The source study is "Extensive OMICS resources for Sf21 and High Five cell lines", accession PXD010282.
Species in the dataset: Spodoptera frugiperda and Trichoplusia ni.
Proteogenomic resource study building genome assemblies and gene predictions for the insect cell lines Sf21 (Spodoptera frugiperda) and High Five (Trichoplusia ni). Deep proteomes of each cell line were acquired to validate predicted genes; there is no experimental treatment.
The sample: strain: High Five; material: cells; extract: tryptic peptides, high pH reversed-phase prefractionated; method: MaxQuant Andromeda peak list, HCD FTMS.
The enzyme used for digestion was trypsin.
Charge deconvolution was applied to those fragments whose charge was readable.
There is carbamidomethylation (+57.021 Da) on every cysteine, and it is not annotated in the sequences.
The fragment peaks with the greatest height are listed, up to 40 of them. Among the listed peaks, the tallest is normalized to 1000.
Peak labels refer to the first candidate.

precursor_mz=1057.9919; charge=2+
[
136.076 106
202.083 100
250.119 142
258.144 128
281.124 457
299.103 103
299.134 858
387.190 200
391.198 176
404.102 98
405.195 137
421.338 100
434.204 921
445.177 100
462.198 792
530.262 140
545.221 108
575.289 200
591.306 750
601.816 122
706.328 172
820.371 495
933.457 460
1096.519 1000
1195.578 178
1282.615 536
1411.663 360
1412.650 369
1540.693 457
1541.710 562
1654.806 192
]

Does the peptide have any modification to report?
None.

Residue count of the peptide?
The peptide has 18 residues.

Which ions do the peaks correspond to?
* 136.076 = immonium Y
* 202.083 = internal-SN
* 258.144 = y(2)-H2O
* 281.124 = b(3)-H2O
* 299.134 = b(3)
* 387.190 = y(3)-H2O
* 391.198 = internal-NYL
* 405.195 = y(3)
* 434.204 = a(4)
* 445.177 = b(4)-NH3
* 462.198 = b(4)
* 575.289 = b(5)
* 591.306 = y(5)
* 706.328 = y(6)
* 820.371 = y(7)
* 933.457 = y(8)
* 1096.519 = y(9)
* 1195.578 = y(10)
* 1282.615 = y(11)
* 1411.663 = y(12)
* 1540.693 = y(13)

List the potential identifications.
{"PSNYLEESVYLNDSVEEK": 0.99}

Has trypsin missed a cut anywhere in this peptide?
None present.

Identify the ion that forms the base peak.
That peak, m/z 1096.519, is y(9): the last 9 residues (YLNDSVEEK), charge 1+.

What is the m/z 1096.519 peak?
At m/z 1096.519 the ion is y(9), which denotes the last 9 residues (YLNDSVEEK), charge 1+.